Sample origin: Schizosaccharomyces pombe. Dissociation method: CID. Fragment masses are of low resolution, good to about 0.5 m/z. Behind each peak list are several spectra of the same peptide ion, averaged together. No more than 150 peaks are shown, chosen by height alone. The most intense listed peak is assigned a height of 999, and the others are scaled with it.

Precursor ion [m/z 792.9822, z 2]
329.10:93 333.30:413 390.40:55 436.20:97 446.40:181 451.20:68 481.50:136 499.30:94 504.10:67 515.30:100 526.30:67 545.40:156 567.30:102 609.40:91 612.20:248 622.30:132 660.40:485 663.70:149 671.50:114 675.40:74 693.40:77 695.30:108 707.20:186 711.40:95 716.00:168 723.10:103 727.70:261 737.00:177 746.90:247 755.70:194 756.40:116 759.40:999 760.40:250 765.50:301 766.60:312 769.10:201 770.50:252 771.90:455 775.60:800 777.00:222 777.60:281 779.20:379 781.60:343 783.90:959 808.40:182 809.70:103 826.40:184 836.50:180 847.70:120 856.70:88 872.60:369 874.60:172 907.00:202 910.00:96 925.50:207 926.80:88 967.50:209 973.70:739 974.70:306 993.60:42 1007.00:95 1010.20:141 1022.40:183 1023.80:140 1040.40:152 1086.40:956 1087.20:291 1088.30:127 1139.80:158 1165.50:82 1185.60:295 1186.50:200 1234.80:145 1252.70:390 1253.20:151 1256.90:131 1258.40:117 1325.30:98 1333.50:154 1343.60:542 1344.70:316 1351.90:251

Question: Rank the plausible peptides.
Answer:
1. IQSAVLTLVDVLVSK	99%

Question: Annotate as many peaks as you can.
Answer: 329.10 b3, 333.30 y3, 446.40 y4, 499.30 b5, 545.40 y5, 612.20 b6, 660.40 y6, 695.30 b7-H2O, 759.40 y7, 760.40 y7 13C, 783.90 p-H2O 2+, 808.40 b8-H2O, 826.40 b8, 872.60 y8, 925.50 b9, 973.70 y9, 974.70 y9 13C, 1040.40 b10, 1086.40 y10, 1139.80 b11, 1185.60 y11, 1186.50 y11 13C, 1252.70 b12, 1256.90 y12, 1343.60 y13, 1344.70 y13 13C, 1351.90 b13

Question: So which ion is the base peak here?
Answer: m/z 759.40: y7, the last 7 residues (VDVLVSK), charge 1+.

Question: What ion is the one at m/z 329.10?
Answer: Ion: b3. m/z: 329.10. Corresponds to the first 3 residues (IQS), charge 1+.

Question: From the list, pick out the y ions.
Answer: y3, y4, y5, y6, y7, y8, y9, y10, y11, y12 and y13.